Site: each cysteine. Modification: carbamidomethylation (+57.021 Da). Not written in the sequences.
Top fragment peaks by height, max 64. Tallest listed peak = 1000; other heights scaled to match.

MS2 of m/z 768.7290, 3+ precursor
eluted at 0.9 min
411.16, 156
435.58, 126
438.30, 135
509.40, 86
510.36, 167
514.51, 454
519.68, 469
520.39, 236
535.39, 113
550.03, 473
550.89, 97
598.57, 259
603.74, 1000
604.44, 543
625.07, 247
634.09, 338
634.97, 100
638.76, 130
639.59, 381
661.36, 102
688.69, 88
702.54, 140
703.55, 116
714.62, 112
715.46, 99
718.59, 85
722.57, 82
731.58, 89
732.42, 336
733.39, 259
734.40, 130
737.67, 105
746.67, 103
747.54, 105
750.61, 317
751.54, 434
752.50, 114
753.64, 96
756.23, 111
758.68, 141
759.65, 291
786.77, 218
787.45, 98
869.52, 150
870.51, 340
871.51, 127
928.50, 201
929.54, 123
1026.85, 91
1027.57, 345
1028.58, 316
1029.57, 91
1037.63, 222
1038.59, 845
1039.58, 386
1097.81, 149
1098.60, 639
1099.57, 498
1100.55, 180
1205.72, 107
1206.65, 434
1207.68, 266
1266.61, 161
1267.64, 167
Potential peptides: {"FGQQEAAPVVAPAPAPAPEVQ[Deamidated]TK": "fair"}
Annotation: 550.03 = b11(2+) | 598.57 = b12(2+) | 603.74 = y12(2+) | 625.07 = b13-18(2+) | 634.09 = b13(2+) | 639.59 = y13(2+) | 661.36 = b6 | 702.54 = y6 | 732.42 = b7 | 870.51 = y8 | 871.51 = y8+i | 928.50 = b9 | 929.54 = b9+i | 1027.57 = b10 | 1038.59 = y10 | 1039.58 = y10+i | 1098.60 = b11 | 1099.57 = b11+i | 1206.65 = y12 | 1207.68 = y12+i | 1266.61 = b13

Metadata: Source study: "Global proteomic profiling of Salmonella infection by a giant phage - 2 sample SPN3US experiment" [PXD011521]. Proteins were subjected to digestion with trypsin. Acquisition was done on LTQ Orbitrap Velos. Fragments were measured at unit resolution, so match them within 0.5 m/z.